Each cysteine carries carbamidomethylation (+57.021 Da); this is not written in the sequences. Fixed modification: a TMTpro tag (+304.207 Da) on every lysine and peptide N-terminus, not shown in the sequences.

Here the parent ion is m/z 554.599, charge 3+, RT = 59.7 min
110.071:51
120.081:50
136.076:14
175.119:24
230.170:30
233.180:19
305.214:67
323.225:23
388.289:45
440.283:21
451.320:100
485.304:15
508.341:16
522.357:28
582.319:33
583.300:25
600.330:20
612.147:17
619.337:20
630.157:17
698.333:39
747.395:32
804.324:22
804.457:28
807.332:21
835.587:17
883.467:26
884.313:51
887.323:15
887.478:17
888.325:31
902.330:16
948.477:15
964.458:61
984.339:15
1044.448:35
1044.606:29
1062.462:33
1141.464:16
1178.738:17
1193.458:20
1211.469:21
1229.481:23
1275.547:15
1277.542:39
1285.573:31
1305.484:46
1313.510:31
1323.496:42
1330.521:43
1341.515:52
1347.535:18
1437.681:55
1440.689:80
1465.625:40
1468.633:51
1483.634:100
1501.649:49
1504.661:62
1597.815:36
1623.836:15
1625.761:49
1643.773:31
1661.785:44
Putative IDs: no peptide assigned
Observed mass: 1660.775 Da

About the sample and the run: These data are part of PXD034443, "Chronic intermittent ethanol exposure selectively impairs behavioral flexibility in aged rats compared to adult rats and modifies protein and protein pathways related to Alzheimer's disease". Sampled organism(s): Rattus norvegicus. The sample: material: hippocampus; time: aged (70 weeks old at start); tmt mix: ethanol gavage and water gavage rats; fraction: 24. Proteolysis: trypsin. Spectra from Q Exactive HF.